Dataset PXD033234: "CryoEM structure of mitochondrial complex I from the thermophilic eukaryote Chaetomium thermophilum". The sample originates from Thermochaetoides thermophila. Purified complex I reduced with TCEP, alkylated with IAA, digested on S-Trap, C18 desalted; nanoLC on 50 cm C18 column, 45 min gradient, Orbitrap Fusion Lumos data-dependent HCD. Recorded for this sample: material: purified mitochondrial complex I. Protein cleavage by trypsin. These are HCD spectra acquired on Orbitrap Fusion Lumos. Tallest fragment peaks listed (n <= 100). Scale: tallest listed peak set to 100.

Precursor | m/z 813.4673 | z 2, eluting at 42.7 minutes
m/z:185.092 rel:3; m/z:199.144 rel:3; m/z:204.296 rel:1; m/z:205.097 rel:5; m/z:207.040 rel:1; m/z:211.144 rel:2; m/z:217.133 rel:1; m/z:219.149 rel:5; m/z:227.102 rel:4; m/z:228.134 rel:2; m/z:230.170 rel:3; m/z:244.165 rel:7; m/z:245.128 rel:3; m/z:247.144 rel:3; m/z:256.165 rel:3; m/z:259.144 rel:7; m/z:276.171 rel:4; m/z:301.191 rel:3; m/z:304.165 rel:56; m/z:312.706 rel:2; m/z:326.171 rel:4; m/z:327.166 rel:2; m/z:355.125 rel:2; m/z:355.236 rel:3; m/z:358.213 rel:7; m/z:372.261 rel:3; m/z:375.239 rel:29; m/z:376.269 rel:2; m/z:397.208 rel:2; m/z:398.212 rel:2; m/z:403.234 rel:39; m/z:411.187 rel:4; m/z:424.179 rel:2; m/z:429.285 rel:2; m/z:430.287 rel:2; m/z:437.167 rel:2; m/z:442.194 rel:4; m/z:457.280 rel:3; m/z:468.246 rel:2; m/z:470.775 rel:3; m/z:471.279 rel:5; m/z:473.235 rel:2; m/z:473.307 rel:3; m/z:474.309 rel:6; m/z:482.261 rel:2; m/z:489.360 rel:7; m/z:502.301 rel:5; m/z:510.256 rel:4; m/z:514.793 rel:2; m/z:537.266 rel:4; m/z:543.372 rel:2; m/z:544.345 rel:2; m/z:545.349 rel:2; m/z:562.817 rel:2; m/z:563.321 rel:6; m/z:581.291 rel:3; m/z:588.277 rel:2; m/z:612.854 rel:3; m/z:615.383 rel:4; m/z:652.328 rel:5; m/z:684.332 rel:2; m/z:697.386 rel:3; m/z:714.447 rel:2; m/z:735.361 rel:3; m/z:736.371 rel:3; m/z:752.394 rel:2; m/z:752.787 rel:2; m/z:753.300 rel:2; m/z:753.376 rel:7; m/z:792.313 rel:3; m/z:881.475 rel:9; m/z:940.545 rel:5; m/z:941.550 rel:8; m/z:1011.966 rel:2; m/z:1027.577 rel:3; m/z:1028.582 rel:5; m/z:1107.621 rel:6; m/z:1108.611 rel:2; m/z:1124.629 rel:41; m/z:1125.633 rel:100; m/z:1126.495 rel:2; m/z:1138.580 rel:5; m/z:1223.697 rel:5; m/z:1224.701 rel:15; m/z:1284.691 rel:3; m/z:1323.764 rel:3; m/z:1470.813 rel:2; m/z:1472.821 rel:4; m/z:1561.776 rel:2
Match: VGFVVPSPEVAATKPK
Posterior probability: 99%
PTMs: none
Precursor error: +0.7 ppm
Explained intensity: 43%
Bond coverage: 11 of 15
From protein: NADH-ubiquinone oxidoreductase 78 kDa subunit, mitochondrial (CTHT_0005960, G0RYA1)
Order taken from the database: V1-F3, P8-E9, P15-K16
Fragment ions: 244.17 y2, 276.17 a3, 304.17 b3, 326.17 internal PEV, 355.24 y3-NH3, 372.26 y3, 375.24 a4, 397.21 internal PEVA, 403.23 b4, 411.19 internal PSPE, 468.25 internal PEVAA, 470.78 y9^2, 473.31 y4, 474.31 a5, 502.30 b5, 510.26 internal PSPEV, 544.35 y5, 562.82 y11^2, 581.29 internal PSPEVA, 615.38 y6, 714.45 y7, 940.55 y9, 1027.58 y10, 1124.63 y11, 1223.70 y12